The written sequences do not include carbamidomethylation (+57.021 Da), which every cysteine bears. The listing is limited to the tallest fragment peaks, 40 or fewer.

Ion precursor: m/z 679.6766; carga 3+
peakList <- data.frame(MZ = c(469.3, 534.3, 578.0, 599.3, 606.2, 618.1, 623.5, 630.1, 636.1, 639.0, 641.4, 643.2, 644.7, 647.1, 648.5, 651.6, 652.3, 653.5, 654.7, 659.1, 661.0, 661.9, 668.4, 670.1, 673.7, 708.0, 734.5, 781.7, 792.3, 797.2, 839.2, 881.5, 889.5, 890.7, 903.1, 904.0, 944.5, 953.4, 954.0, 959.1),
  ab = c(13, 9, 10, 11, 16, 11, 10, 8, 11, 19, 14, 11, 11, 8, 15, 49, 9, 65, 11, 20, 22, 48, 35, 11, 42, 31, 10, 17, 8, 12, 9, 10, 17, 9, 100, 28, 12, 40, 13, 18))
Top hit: MTENFIFSGHDTVVLAQK
Match probability: 90%
Mods: none; Formula: C91H141N23O28S; Calculated mass: 2036.0037 Da; Precursor mass error: +2.1 ppm; Share of listed intensity explained: 38%; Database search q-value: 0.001; From protein: Diaminopimelate decarboxylase (lysA, A0AAC9QXV5); Order not fixed by the main ion series: E3-N4, G9-K18
Peak annotations: {"y10++": 534.3, "y11++": 578.0, "b5-NH3": 606.2, "y12++": 651.6, "p-H2O+++": 673.7, "y13++": 708.0, "y14++": 781.7, "y16++": 903.1, "y17++": 953.4}

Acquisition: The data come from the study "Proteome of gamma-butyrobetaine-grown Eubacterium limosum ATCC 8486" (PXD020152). The sample material stems from Eubacterium limosum. The sample: strain: ATCC 8486; genome: CP019962.1; material: cells; treatment: gamma-butyrobetaine as growth substrate; dose: 50 mM; medium: defined anaerobic low salt medium. Digestion of the proteins employed trypsin. The instrument used was Orbitrap Fusion. Fragment tolerance: 0.5 m/z.